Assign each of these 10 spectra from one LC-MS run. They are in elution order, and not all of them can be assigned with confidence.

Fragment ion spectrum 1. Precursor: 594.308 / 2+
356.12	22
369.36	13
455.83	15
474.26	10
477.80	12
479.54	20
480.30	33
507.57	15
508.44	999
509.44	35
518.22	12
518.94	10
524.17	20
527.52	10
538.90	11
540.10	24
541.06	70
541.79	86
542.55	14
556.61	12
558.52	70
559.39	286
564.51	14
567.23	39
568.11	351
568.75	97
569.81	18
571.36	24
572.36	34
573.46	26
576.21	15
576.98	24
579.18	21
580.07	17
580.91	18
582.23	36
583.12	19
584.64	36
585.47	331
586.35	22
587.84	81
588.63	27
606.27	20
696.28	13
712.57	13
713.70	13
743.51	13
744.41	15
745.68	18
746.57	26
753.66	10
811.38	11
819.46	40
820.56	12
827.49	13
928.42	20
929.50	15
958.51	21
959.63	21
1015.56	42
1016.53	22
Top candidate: ATPVNVDMAAAK
Est. probability: 0.90
Mods: none; Molecular formula: C50H86N14O17S
Fragment ions: 508.44 is y10(2+); 582.23 is b6; 585.47 is prec-H2O(2+); 819.46 is y8; 820.56 is y8 13C; 1015.56 is y10; 1016.53 is y10 13C

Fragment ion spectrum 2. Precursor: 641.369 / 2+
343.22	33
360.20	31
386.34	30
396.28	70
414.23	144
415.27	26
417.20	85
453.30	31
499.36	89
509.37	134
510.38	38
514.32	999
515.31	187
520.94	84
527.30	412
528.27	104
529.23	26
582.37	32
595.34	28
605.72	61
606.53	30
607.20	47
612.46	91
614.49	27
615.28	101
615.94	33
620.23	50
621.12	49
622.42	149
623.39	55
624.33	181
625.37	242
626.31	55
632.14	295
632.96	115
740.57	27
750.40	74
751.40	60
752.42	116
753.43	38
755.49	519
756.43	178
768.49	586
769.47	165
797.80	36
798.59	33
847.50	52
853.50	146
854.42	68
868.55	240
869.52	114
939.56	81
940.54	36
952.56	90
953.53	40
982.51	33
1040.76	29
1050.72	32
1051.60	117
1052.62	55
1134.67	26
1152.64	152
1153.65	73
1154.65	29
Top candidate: AGITAIIQPGGAGR
Est. probability: 0.99
Mods: none; Molecular formula: C55H96N18O17
Fragment ions: 360.20 is y4; 386.34 is a5; 396.28 is b5-H2O; 414.23 is b5; 415.27 is b5 13C; 417.20 is y5; 499.36 is a6; 509.37 is b6-H2O; 514.32 is y6; 515.31 is y6 13C; 520.94 is y11(2+); 527.30 is b6; 528.27 is b6 13C; 612.46 is a7; 622.42 is b7-H2O; 623.39 is b7-H2O 13C; 624.33 is y7-H2O; 625.37 is y7-NH3; 626.31 is y7-NH3 13C; 750.40 is b8-H2O; 755.49 is y8; 756.43 is y8 13C; 768.49 is b8; 769.47 is b8 13C; 847.50 is b9-H2O; 868.55 is y9; 869.52 is y9 13C; 939.56 is y10; 940.54 is y10 13C; 1040.76 is y11; 1050.72 is b12

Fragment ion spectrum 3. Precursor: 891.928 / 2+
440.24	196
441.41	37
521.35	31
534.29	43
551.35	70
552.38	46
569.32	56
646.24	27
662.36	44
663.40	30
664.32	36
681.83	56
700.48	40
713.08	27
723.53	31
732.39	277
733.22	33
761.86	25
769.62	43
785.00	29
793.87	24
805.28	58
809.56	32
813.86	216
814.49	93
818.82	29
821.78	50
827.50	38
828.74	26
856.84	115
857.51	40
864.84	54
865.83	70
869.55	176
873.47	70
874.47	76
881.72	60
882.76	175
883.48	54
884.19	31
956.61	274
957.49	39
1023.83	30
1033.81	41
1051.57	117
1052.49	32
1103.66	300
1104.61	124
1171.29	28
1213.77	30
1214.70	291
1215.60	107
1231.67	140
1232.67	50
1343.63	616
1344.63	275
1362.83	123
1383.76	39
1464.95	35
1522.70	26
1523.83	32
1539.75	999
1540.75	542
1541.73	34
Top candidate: GVYTMQFSHYEPVPK
Est. probability: 0.99
Mods: none; Molecular formula: C83H119N19O23S
Fragment ions: 440.24 is y4; 441.41 is y4 13C; 534.29 is b5-H2O; 551.35 is y5-H2O; 569.32 is y5; 662.36 is b6-H2O; 732.39 is y6; 733.22 is y6 13C; 809.56 is b7-H2O; 813.86 is y13(2+); 827.50 is b7; 869.55 is y7; 956.61 is y8; 957.49 is y8 13C; 1051.57 is b9; 1052.49 is b9 13C; 1103.66 is y9; 1104.61 is y9 13C; 1213.77 is y10-H2O; 1214.70 is b10 or y10-NH3; 1231.67 is y10; 1232.67 is y10 13C; 1343.63 is b11; 1344.63 is b11 13C; 1362.83 is y11; 1522.70 is b13-NH3; 1539.75 is b13; 1540.75 is b13 13C

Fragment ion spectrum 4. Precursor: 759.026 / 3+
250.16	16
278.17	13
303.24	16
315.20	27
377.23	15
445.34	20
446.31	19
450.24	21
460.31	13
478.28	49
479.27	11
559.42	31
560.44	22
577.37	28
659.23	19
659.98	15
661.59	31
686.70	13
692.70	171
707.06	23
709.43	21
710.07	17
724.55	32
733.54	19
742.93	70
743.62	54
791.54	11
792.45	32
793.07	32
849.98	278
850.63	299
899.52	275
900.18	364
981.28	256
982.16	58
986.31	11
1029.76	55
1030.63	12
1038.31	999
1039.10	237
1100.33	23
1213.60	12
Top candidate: SINYVDVYNAYGSDQPADKR
Est. probability: 0.90
Mods: none; Molecular formula: C99H147N27O35
Fragment ions: 315.20 is b3; 450.24 is a4; 478.28 is b4; 479.27 is b4 13C; 559.42 is b5-H2O; 577.37 is b5; 661.59 is y12(2+); 692.70 is y18(3+); 742.93 is y13(2+); 792.45 is y14(2+); 849.98 is y15(2+); 899.52 is y16(2+) or y8-NH3; 981.28 is y17(2+); 1038.31 is y18(2+)

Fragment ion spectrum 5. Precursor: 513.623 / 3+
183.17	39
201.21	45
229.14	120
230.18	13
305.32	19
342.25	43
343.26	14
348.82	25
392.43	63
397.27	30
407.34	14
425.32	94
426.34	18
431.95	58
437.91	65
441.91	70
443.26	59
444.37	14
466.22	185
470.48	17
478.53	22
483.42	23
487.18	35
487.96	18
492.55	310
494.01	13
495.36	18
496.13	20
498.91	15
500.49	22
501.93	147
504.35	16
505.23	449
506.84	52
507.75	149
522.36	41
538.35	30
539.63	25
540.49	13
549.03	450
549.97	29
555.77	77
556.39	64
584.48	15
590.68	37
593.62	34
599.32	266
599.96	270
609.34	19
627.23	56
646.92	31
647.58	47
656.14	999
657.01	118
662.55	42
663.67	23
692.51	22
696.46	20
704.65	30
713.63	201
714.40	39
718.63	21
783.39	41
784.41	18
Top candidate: LDLTLTVSSSPHIR
Est. probability: 0.99
Mods: none; Molecular formula: C67H115N19O22
Fragment ions: 201.21 is a2; 229.14 is b2; 342.25 is b3; 392.43 is y7(2+); 425.32 is y3; 426.34 is y3 13C; 441.91 is y8(2+); 443.26 is b4; 444.37 is b4 13C; 466.22 is b9(2+); 492.55 is y9(2+); 507.75 is prec-H2O(3+); 522.36 is y4; 538.35 is b5-H2O; 549.03 is y10(2+); 556.39 is b5; 599.32 is y11(2+); 656.14 is y12(2+); 696.46 is y6; 713.63 is y13(2+); 783.39 is y7; 784.41 is y7 13C

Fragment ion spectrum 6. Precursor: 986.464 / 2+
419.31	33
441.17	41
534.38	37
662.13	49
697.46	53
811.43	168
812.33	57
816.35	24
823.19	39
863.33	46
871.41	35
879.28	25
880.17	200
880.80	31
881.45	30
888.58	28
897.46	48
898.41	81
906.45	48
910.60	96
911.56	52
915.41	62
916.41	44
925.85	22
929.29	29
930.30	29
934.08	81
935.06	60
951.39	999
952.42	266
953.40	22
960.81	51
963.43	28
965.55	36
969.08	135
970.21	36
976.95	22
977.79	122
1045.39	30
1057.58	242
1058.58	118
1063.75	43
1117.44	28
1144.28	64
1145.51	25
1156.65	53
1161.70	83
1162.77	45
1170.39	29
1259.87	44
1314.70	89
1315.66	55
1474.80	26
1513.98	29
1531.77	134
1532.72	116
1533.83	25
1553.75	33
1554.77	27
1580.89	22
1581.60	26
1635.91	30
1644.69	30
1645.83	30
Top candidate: NVNLGC(cam)GTVFVNYDGTNK
Est. probability: 0.99
Mods: carbamidomethylation on C6; Molecular formula: C84H130N24O29S
Fragment ions: 419.31 is y4; 534.38 is y5; 811.43 is y7; 812.33 is y7 13C; 816.35 is b8; 880.17 is y16(2+); 897.46 is b9-H2O; 898.41 is b9-NH3; 910.60 is y8; 911.56 is y8 13C; 915.41 is b9; 916.41 is b9 13C; 977.79 is prec-H2O(2+); 1057.58 is y9; 1058.58 is y9 13C; 1156.65 is y10; 1161.70 is b11; 1162.77 is b11 13C; 1314.70 is y12; 1315.66 is y12 13C; 1474.80 is y13; 1531.77 is y14; 1532.72 is y14 13C; 1553.75 is b14; 1554.77 is b14 13C

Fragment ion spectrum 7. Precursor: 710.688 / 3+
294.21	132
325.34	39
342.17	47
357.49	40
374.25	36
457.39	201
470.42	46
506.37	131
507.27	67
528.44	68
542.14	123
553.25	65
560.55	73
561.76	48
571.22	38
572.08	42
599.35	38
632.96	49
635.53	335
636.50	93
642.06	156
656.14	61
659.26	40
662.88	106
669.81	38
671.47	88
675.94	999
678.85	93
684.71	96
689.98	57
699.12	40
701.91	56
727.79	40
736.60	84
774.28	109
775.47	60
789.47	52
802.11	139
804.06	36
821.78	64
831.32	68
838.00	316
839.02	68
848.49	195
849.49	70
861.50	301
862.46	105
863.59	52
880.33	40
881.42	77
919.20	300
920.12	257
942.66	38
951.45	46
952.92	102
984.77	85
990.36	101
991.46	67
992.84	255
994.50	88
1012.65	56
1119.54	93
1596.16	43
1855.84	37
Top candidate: LDLKPAPLYEESDMAYFK
Est. probability: 0.99
Mods: none; Molecular formula: C99H148N20O30S
Fragment ions: 294.21 is y2; 342.17 is b3; 457.39 is y3; 470.42 is b4; 506.37 is b9(2+); 528.44 is y4; 560.55 is y9(2+); 632.96 is y10-H2O(2+); 635.53 is b11(2+); 642.06 is y10(2+); 659.26 is y5; 678.85 is b12(2+); 736.60 is b13(2+); 774.28 is y6; 775.47 is y6 13C; 802.11 is b14(2+); 848.49 is b8; 849.49 is b8 13C; 861.50 is y7; 862.46 is y7 13C; 919.20 is b16(2+); 942.66 is y16-H2O(2+); 951.45 is y16(2+); 990.36 is y8; 991.46 is y8 13C; 992.84 is b17(2+); 994.50 is b9-NH3; 1119.54 is y9

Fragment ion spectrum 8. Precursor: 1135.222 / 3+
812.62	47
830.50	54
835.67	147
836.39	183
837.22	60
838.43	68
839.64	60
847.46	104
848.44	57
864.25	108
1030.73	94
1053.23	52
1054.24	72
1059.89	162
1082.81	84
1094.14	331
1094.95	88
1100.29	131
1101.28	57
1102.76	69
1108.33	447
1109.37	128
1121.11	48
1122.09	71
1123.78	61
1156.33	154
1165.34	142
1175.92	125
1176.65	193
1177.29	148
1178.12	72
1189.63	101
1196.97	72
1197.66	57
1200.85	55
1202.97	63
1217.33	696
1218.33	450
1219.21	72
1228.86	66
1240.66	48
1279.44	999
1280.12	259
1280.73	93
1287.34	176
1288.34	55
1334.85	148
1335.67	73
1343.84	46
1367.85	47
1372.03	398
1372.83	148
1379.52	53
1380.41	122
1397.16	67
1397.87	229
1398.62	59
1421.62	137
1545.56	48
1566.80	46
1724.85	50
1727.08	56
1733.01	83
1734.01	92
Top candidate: NLSTM(ox)VGQPMNPGPADVLLHDGDEVEISPNIK
Est. probability: 0.90
Mods: oxidation on M5; Molecular formula: C145H235N39O51S2
Fragment ions: 847.46 is b8; 848.44 is b8 13C; 1059.89 is y20(2+) or y30(3+); 1102.76 is b21(2+); 1108.33 is y21(2+); 1156.33 is y22-H2O(2+); 1165.34 is y22(2+); 1189.63 is b11; 1279.44 is y24(2+); 1372.03 is y26(2+); 1421.62 is y27(2+); 1545.56 is y29(2+)

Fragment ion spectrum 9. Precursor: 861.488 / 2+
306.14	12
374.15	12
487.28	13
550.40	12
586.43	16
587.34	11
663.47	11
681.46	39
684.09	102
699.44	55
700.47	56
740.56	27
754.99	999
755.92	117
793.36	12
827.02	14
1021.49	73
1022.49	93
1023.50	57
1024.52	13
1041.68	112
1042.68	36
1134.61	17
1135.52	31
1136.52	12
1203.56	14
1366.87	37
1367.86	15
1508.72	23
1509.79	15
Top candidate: EILPDIPASVNDIVVK
Est. probability: 0.60
Fragment ions: 550.40 is b5-H2O; 663.47 is b6-H2O; 681.46 is b6; 684.09 is y13(2+); 740.56 is y14(2+); 1041.68 is y10; 1042.68 is y10 13C; 1366.87 is y13; 1367.86 is y13 13C

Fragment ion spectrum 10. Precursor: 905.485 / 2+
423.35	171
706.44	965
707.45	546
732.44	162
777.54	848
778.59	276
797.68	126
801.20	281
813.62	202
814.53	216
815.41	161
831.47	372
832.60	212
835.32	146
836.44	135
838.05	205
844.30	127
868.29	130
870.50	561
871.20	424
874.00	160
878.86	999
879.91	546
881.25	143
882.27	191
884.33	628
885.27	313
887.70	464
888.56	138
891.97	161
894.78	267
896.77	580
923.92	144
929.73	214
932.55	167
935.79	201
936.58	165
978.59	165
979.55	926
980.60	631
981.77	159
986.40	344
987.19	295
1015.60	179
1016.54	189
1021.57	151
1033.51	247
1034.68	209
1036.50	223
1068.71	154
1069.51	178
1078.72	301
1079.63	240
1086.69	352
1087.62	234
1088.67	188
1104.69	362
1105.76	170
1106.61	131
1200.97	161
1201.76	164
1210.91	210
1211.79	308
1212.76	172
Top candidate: EFNLDLVTTAPSVIYK
Est. probability: 0.90
Mods: none; Molecular formula: C84H132N18O26
Fragment ions: 423.35 is y3; 706.44 is y6; 707.45 is y6 13C; 732.44 is b6; 777.54 is y7; 778.59 is y7 13C; 813.62 is b7-H2O; 814.53 is b7-NH3; 831.47 is b7; 832.60 is b7 13C; 896.77 is prec-H2O(2+); 932.55 is b8; 979.55 is y9; 980.60 is y9 13C; 1015.60 is b9-H2O; 1016.54 is b9-NH3; 1033.51 is b9; 1078.72 is y10; 1079.63 is y10 13C; 1086.69 is b10-H2O; 1104.69 is b10; 1105.76 is b10 13C; 1201.76 is b11

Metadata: The sample material stems from Eubacterium limosum. The sample: strain: ATCC 8486; material: cells; medium: defined medium with 50 mM proline betaine; treatment: growth substrate proline betaine. Proteins were proteolysed with trypsin. Instrument = Orbitrap Fusion. Fragment masses are of low resolution, good to about 0.5 m/z.